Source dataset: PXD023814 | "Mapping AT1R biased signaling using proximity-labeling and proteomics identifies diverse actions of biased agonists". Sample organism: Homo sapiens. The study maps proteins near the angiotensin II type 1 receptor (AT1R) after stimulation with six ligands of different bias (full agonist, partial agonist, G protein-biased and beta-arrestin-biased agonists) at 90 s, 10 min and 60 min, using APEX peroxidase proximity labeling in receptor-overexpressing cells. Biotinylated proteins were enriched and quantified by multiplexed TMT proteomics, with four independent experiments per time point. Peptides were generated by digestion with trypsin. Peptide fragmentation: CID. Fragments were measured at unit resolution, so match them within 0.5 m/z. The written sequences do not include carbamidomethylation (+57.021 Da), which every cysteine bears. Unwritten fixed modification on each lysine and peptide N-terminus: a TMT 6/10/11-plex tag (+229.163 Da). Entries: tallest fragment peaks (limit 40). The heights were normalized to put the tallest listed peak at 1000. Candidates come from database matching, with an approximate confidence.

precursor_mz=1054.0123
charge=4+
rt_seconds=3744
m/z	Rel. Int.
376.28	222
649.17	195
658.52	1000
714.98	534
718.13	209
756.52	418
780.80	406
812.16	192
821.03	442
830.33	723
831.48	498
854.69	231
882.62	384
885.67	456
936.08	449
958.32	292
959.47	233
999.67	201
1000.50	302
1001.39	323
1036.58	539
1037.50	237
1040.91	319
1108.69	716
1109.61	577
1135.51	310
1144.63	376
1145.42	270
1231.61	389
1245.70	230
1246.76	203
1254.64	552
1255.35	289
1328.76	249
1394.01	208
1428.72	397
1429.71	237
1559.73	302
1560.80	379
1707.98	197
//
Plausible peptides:
1. NEEDIGAGDQGLMFGYATDETEECMPLTIVLAHK - fairly high
PTMs: only the fixed ones; Theoretical neutral mass: 4212.0107 Da; Error: +2.2 ppm; Bonds covered: 12 of 33; Protein's organism: Homo sapiens; Observed mass: 4212.020 Da
Identified fragments: y1 376.28; b11++ 658.52; b12++ 714.98; y11++ 756.52; y12++ 821.03; b5 830.33; b5 M+1 831.48; b15++ 882.62; y21+++ or y13++ 885.67; y14++ 936.08; b7 958.32; b17++ 999.67; y15++ 1000.50; b18-H2O++ 1040.91; y17++ 1108.69; b12 1428.72; b12 M+1 1429.71; b13 1559.73